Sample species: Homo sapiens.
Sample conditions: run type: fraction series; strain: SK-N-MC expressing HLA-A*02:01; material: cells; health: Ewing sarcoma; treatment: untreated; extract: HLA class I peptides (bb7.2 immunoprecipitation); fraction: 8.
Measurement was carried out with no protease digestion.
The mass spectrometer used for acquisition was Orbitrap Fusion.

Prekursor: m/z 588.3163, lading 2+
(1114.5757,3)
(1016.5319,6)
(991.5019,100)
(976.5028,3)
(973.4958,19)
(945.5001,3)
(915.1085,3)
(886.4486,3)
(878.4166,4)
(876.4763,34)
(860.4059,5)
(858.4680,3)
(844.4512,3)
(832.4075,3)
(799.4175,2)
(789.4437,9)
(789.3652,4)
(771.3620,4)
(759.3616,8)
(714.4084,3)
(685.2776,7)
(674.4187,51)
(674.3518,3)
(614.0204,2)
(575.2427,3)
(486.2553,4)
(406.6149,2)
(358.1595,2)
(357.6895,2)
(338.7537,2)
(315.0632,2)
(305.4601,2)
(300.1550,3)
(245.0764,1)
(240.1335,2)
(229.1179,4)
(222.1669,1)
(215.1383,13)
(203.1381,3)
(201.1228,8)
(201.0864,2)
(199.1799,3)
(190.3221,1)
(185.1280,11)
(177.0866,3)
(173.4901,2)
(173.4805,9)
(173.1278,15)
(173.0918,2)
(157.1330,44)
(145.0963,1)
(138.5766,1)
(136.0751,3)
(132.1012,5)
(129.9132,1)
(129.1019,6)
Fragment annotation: 132.1012 y1 +L | 203.1381 y2 +A | 674.4187 y6 | 789.4437 y7 +D | 876.4763 y8 +S | 991.5019 y9 +D | 185.1280 b2 +AL | 300.1550 b3 +D | 759.3616 b7 | 973.4958 b9 +IT | 858.4680 y8-H2O | 157.1330 a2 | 945.5001 a9 | 145.0963 int TA-CO | 173.0918 int TA | 201.1228 int LD-CO | 215.1383 int IT | 229.1179 int LD
Putative IDs:
  ALDSDTRITAL (confidence 99%)
Molecular formula: C49H86N14O19 | Calculated monoisotopic mass: 1174.6194 Da | Error: -1.1 ppm | Cleavages seen: 7 of 10 | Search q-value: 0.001 | Protein match: KAT8 regulatory NSL complex subunit 1 (KANSL1, Q7Z3B3) | Order taken from the database: A1-L2, T6-R7, I8-T9